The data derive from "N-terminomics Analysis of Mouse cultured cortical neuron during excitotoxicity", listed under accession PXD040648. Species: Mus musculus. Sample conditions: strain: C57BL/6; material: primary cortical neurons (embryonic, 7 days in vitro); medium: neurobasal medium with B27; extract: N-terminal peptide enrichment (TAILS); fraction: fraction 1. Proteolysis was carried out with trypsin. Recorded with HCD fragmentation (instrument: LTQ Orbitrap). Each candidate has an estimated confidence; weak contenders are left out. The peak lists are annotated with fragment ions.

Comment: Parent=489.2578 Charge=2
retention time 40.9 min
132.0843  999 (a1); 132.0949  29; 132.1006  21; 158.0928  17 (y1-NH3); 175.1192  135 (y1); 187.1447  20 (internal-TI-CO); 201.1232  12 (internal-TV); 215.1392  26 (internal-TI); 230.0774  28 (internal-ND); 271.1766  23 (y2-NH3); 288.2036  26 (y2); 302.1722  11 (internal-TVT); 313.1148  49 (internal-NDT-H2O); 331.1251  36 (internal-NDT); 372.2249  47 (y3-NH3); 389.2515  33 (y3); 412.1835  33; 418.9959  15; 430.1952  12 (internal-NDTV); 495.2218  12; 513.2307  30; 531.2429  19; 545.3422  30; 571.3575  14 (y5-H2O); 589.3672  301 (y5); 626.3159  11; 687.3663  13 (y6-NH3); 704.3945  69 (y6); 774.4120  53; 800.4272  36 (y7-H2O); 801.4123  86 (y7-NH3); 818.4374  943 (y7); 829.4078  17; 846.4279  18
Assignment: (me2)-MNDTVTIR (prob. 45%); or (me2)-MNDTVTLR (prob. 45%)
Precursor neutral mass: 976.501 Da